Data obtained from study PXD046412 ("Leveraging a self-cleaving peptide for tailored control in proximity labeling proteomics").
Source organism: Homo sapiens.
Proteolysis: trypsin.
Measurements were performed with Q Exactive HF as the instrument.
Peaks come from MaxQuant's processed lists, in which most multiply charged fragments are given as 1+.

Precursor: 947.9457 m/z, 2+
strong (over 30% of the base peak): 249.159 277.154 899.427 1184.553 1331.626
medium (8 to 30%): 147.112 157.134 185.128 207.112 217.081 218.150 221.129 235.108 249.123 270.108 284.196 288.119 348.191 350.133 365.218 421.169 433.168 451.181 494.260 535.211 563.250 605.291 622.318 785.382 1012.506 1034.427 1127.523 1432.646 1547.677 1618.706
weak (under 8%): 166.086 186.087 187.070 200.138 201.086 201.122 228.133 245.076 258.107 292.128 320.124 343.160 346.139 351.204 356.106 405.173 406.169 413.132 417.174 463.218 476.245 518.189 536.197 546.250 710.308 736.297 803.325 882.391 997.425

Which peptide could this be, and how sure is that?
IYADTFGDINYQEFAK (prob. 99%)

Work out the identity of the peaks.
[(147.11, "y1 +K"), (218.15, "y2 +A"), (365.22, "y3 +F"), (494.26, "y4 +E"), (622.32, "y5 +Q"), (785.38, "y6 +Y"), (899.43, "y7 +N"), (1012.51, "y8 +I"), (1127.52, "y9 +D"), (1184.55, "y10 +G"), (1331.63, "y11 +F"), (1547.68, "y13 +DT"), (277.15, "b2 +IY"), (348.19, "b3 +A"), (463.22, "b4 +D"), (200.14, "y2-H2O"), (201.12, "y2-NH3"), (476.25, "y4-H2O"), (605.29, "y5-NH3"), (882.39, "y7-NH3"), (546.25, "b5-H2O"), (249.16, "a2"), (187.07, "AD internal"), (207.11, "YA-CO internal"), (217.08, "DT internal"), (221.13, "TF-CO internal"), (228.13, "IN internal"), (235.11, "YA internal"), (249.12, "TF internal"), (258.11, "QE internal"), (270.11, "ADT-H2O internal"), (288.12, "ADT internal"), (292.13, "YQ internal"), (320.12, "FGD internal"), (343.16, "DIN internal"), (350.13, "YAD internal"), (405.17, "QEF internal"), (406.17, "NYQ internal"), (421.17, "YQE internal"), (451.18, "YADT internal"), (535.21, "NYQE internal")]

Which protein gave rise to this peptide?
116 kDa U5 small nuclear ribonucleoprotein component (EFTUD2, Q15029), residues 326 to 341.

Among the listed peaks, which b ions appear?
b2, b3 and b4.

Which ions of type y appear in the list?
y1, y2, y3, y4, y5, y6, y7, y8, y9, y10, y11 and y13.